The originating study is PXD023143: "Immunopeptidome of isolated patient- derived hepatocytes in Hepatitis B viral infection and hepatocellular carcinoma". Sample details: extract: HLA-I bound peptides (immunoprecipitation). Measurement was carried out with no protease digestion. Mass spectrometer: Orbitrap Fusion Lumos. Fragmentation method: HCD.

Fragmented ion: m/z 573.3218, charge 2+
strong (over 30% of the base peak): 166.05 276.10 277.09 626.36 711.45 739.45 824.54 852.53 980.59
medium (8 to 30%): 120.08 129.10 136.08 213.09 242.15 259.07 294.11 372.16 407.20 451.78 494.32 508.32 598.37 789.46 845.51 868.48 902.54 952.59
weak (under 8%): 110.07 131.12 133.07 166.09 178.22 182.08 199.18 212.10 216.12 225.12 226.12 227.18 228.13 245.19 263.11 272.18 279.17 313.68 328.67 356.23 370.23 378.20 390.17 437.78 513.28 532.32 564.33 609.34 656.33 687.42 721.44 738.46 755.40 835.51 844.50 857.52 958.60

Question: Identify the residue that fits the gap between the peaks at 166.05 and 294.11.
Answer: Measured gap 128.06 versus residue mass 128.06: a match to glutamine (Q).

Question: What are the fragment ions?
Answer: 739.45 b6 | 852.53 b7 | 980.59 b8 | 166.05 y1 | 626.36 b5 | 277.09 y2-NH3 | 824.54 a7 | 711.45 a6 | 276.10 y2-H2O | 294.11 y2 | 242.15 int LQ | 407.20 y3 | 598.37 a5 | 952.59 a8 | 513.28 b4 | 228.13 int IN | 199.18 int LI-CO | 227.18 int LI | 390.17 y3-NH3 | 721.44 b6-H2O | 313.68 b5²⁺ | 370.23 b6²⁺ | 609.34 b5-NH3

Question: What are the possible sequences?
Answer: ERINLILQM[Oxidation] 95%